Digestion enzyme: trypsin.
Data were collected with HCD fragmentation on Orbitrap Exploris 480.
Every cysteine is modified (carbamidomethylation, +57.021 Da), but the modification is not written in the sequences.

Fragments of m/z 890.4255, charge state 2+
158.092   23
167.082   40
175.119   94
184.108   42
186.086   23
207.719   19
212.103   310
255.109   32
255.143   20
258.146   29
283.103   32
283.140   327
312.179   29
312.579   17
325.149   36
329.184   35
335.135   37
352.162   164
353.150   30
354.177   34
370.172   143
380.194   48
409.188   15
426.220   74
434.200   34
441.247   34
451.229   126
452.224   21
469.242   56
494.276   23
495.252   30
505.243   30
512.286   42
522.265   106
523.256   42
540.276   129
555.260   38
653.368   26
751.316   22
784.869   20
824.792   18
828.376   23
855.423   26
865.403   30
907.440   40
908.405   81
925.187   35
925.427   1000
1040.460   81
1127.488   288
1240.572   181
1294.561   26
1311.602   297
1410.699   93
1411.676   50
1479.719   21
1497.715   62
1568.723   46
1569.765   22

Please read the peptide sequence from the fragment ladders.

The precursor ion (m/z 890.4255, charge 2+) has a neutral mass of 1778.836 Da.

y ladder from the C-terminus, baseline water + proton = 19.018:
y1 175.119: +156.101 = R
y2 312.179: +137.060 = H
y3 426.220: +114.041 = N
y4 555.260: +129.040 = E
y6 828.376: +273.116 = a mass that would fit C(+57.02) + L/I, or S + W
y7 925.427: +97.051 = P
y8 1040.460: +115.033 = D
y9 1127.488: +87.028 = S
y10 1240.572: +113.084 = L/I
y11 1311.602: +71.030 = A
y13 1497.715: +186.113 = a mass that would fit S + V
From the final y ion to the full peptide (MH+): 282.13 = a gap, not read here

b ladder, read from the N-terminal end, beginning with a proton (1.007):
b2 212.103: +211.096 = a mass that would fit N + P
b3 283.140: +71.037 = A
b4 370.172: +87.032 = S
b5 469.242: +99.070 = V
b6 540.276: +71.034 = A
b7 653.368: +113.092 = L/I
b9 855.423: +202.055 = a mass that would fit D + S

The steps fix <211.096>ASVALSDP<273.116>ENHR, where a mass stands for residues that they leave open. L = Leu or Ile.

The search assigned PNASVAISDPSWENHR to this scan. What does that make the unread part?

211.096: PN, 211.096 by calculation
273.116: SW, 273.111 by calculation
Whole peptide: calculated 1778.834 Da, measured 1778.836.

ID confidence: confident
Identified fragments: 175.119 is y1 | 312.179 is y2 | 426.220 is y3 | 555.260 is y4 | 828.376 is y6 | 925.427 is y7 | 1040.460 is y8 | 1127.488 is y9 | 1240.572 is y10 | 1311.602 is y11 | 1497.715 is y13 | 1568.723 is y14 | 784.869 is y14²⁺ | 212.103 is b2 | 283.140 is b3 | 370.172 is b4 | 469.242 is b5 | 540.276 is b6 | 653.368 is b7 | 855.423 is b9 | 158.092 is y1-NH3 | 409.188 is y3-NH3 | 908.405 is y7-NH3 | 1479.719 is y13-H2O | 352.162 is b4-H2O | 353.150 is b4-NH3 | 451.229 is b5-H2O | 522.265 is b6-H2O | 523.256 is b6-NH3 | 184.108 is a2 | 255.143 is a3 | 441.247 is a5 | 512.286 is a6 | 186.086 is internal-NA | 258.146 is internal-ASV | 329.184 is internal-ASVA | 751.316 is internal-PSWENH